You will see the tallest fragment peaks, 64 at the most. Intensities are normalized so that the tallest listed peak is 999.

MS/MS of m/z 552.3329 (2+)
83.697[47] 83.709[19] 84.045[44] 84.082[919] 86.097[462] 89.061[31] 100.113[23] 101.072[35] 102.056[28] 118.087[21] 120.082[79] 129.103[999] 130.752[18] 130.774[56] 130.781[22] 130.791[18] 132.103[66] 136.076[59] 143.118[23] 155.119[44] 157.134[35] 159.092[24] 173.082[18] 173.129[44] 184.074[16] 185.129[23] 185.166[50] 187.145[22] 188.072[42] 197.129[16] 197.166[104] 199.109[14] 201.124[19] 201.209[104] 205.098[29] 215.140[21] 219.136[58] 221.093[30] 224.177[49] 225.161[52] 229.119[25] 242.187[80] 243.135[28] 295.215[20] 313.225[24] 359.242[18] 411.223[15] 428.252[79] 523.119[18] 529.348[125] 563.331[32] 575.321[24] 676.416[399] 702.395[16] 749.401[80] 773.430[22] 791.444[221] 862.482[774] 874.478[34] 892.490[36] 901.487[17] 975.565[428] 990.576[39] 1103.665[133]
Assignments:
132.103  y1 +L
359.242  y3 +AR
529.348  y5 +GL
676.416  y6 +F
791.444  y7 +D
862.482  y8 +A
975.565  y9 +L
242.187  b2 +KL
313.225  b3 +A
428.252  b4 +D
575.321  b5 +F
773.430  y7-H2O
224.177  b2-H2O
225.161  b2-NH3
295.215  b3-H2O
411.223  b4-NH3
1103.665  p
157.134  int. LA-CO
185.129  int. LA
205.098  int. FG
84.082  immonium K-NH3
86.097  immonium L/I
120.082  immonium F
Candidate sequences:
#1 KLADFGLARL [about even, 45%]
#2 KLADFGLARI [less likely, 30%]
#3 KIADFGLARL [less likely, 15%]
I/L variants: identical fragment masses.

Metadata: Derived from Homo sapiens. Recorded for this sample: material: leukemic blasts; clinical group: acute myeloid leukemia; extract: MHC class I peptides. Measurement was carried out with no protease digestion. Mass spectrometer used: Q Exactive HF.